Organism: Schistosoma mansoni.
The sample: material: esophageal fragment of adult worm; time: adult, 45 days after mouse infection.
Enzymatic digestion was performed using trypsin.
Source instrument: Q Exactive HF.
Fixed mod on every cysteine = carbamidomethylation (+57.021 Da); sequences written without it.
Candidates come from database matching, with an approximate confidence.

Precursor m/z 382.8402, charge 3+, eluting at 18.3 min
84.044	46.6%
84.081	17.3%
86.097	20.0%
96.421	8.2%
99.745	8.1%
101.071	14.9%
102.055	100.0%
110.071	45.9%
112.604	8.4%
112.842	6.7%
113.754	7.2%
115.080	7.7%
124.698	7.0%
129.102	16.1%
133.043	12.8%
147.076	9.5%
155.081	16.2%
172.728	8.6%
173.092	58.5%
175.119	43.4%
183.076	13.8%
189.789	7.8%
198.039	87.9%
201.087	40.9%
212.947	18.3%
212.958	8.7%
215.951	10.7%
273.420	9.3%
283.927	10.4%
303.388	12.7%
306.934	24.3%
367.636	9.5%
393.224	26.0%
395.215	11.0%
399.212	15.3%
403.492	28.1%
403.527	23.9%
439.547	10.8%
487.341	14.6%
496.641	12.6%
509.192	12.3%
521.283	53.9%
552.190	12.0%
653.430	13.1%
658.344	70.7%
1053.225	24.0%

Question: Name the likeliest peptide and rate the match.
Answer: AEQCHQFAR [high]

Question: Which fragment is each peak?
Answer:
ion	m/z
Imm-E	102.055
y5	658.344
a2	173.092
y4	521.283
Imm-E-H2O	84.044
Imm-H	110.071
y1	175.119
b2	201.087
y3	393.224
Imm-Q	101.071
b2-H2O	183.076
Imm-C(cam)	133.043

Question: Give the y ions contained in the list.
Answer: y1, y3, y4 and y5.